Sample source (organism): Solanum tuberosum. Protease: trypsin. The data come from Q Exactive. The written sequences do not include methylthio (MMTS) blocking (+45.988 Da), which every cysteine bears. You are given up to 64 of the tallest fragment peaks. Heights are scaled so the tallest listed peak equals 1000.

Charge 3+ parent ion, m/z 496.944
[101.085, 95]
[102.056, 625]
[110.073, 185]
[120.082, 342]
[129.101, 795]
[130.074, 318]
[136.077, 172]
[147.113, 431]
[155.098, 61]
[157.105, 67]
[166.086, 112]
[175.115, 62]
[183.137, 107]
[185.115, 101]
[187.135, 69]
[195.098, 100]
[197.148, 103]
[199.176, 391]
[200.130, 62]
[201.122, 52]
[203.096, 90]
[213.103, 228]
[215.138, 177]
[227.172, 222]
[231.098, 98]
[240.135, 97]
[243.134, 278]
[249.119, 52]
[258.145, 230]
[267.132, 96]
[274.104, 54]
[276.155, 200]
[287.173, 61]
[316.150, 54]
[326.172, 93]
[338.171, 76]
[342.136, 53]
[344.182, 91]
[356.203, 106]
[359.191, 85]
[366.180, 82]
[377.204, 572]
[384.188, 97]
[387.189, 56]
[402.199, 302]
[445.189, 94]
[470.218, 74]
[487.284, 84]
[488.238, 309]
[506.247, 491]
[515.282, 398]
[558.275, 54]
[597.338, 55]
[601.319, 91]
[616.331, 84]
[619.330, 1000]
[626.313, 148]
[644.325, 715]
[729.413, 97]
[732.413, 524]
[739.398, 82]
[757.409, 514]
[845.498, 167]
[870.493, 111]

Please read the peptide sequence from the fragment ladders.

The precursor is at m/z 496.944, its charge is 3+, and its neutral mass is 1487.810 Da.

y-ion series, C-terminus onward, starting at 19.018 (water plus a proton):
y1 147.113: +128.095 = K
y2 276.155: +129.042 = E
y3 377.204: +101.049 = T
y4 506.247: +129.043 = E
y5 619.330: +113.083 = L/I
y6 732.413: +113.083 = L/I
y7 845.498: +113.085 = L/I
Subtracting the last y ion from MH+: 643.32 = a gap of unknown composition

Take a proton (1.007) as the start and read the b series from the N-terminus:
b(n) 287.173: +286.166 = a gap of unknown composition
b(n) 402.199: +115.026 = D
b(n) 515.282: +113.083 = L/I
b(n) 644.325: +129.043 = E
b(n) 757.409: +113.084 = L/I
b(n) 870.493: +113.084 = L/I

From these steps alone: <gap 286.166>DLELLLETEK. Leu and Ile weigh the same, so both are written L.

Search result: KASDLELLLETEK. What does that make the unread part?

KAS accounts for the 286.166 gap (calc. 286.164).
The whole peptide comes to 1487.808 Da, against 1487.810 measured.

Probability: 99%
Labelled peaks: 102.056 -> imm. E, 129.101 -> y1-H2O, 147.113 -> y1, 215.138 -> internal LE-CO, 231.098 -> internal ET, 243.134 -> internal LE, 258.145 -> b5^2+, 274.104 -> internal ASD, 276.155 -> y2, 287.173 -> b3, 316.150 -> internal SDL, 326.172 -> internal LET-H2O, 344.182 -> internal LET, 359.191 -> y3-H2O, 377.204 -> y3, 384.188 -> b4-H2O, 387.189 -> internal ASDL, 402.199 -> b4, 487.284 -> a5, 488.238 -> y4-H2O, 506.247 -> y4, 515.282 -> b5, 601.319 -> y5-H2O, 616.331 -> a6, 619.330 -> y5, 626.313 -> b6-H2O, 644.325 -> b6, 729.413 -> a7, 732.413 -> y6, 739.398 -> b7-H2O, 757.409 -> b7, 845.498 -> y7, 870.493 -> b8